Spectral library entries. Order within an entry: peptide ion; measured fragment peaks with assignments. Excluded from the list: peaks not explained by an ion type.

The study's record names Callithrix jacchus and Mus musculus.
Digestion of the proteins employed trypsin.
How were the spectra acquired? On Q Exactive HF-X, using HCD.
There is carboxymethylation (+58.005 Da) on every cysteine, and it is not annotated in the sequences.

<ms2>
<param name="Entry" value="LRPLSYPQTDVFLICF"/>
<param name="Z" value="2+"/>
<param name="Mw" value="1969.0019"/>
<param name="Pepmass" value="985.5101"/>
<mzs>136.075 166.086 183.149 199.180 211.143 226.118 227.175 233.164 247.111 253.165 261.159 270.192 275.105 298.174 309.089 327.100 327.164 440.180 442.191 541.257 567.359 577.306 586.308 626.836 635.841 688.329 700.363 702.428 709.376 730.423 765.917 955.534 1171.608 1270.675 1389.749 1417.742 1502.838 1530.826 1615.917 1643.912</mzs>
<intensities>19 35 16 16 19 34 14 15 44 47 32 48 61 12 100 88 11 13 52 15 16 12 54 13 47 13 11 20 37 77 18 20 94 66 20 66 42 78 36 33</intensities>
<annotation>"immonium Y" "y1" "int(PL-CO)" "int(LI-CO)" "int(PL)" "int(PQ)" "int(LI)" "int(FL-CO)" "int(IC-CO)" "b2-NH3" "int(FL)" "b2" "int(IC)" "int(PLS)" "y2-H2O" "y2" "int(PQT)" "y3" "int(PQTD)" "int(PQTDV)" "b5" "b10-H2O^2+" "b10^2+" "b11-H2O^2+" "b11^2+" "int(PQTDVF)" "b12-H2O^2+" "a6" "b12^2+" "b6" "b13^2+" "b8" "b10" "b11" "a12" "b12" "a13" "b13" "a14" "b14"</annotation>
</ms2>
Match probability: 0.99

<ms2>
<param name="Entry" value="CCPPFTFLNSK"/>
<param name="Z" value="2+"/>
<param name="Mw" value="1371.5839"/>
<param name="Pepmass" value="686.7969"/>
<mzs>120.081 129.103 134.027 147.113 234.144 295.041 323.035 348.188 461.272 477.257 525.784 590.299 709.380 856.454 953.507 1050.560</mzs>
<intensities>32 30 34 15 28 100 40 16 10 13 65 10 41 19 69 43</intensities>
<annotation>"immonium F" "y1-H2O" "a1" "y1" "y2" "a2" "b2" "y3" "y4" "y8^2+" "y9^2+" "int(PPFTF)" "y6" "y7" "y8" "y9"</annotation>
</ms2>
Match probability: 0.99

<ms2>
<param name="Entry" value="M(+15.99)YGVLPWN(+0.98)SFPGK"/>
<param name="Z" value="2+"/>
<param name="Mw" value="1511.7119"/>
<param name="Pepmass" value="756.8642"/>
<mzs>120.081 129.102 130.086 136.076 147.113 183.149 204.134 211.144 247.107 256.145 283.110 283.174 284.139 301.186 304.130 311.106 320.160 368.126 403.199 439.200 448.253 467.195 516.279 535.288 552.282 580.279 633.266 650.314 933.447 1046.532 1202.612</mzs>
<intensities>13 14 9 14 18 10 16 18 12 9 66 9 8 93 13 100 7 73 9 49 22 47 13 37 9 10 8 40 79 34 10</intensities>
<annotation>"immonium F" "y1-H2O" "y1-NH3" "immonium Y" "y1" "int(LP-CO)" "y2" "int(LP)" "b2-CH4SO" "int(PW-CO)" "a2" "y3-H2O" "int(PW)" "y3" "b3-CH4SO" "b2" "int(YGV)" "b3" "b4-CH4SO" "a4" "y4" "b4" "b5-CH4SO" "y5" "a5" "b5" "int(PWN(+0.98)SF)" "y6" "y8" "y9" "y11"</annotation>
</ms2>
Match probability: 0.99